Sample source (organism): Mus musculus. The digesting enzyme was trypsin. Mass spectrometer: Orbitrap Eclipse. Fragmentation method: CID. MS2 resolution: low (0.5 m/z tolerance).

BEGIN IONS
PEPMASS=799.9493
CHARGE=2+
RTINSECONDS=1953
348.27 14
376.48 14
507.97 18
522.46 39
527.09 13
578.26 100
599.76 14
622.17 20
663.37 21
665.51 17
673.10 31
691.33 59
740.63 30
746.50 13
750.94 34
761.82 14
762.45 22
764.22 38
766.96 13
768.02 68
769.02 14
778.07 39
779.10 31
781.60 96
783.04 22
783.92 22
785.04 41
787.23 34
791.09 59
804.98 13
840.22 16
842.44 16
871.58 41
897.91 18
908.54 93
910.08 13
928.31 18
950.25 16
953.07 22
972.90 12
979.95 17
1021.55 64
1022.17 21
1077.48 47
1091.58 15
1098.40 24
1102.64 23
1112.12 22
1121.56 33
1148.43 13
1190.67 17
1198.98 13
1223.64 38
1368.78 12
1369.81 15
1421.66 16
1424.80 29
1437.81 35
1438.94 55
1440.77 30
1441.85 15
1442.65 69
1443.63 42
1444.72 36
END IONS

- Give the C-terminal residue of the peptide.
  The residue is lysine (K).

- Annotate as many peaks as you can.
  y2 +AK[+304.2071] (522.46), y6 (908.54), y7 +I (1021.55), y9 +SD (1223.64), b3 +[+304.2071]-ASD (578.26), b4 +I (691.33), b8 (1077.48), b9 +A (1148.43), a1 (348.27), a4 (663.37), precursor-H2O 2+ (791.09)

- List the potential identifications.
  [+304.2071]-ASDIPSSDAK[+304.2071]
Probability correct: 0.95
Other contenders: none

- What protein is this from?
  Ankycorbin (Rai14, Q9EP71), residues 403 to 412.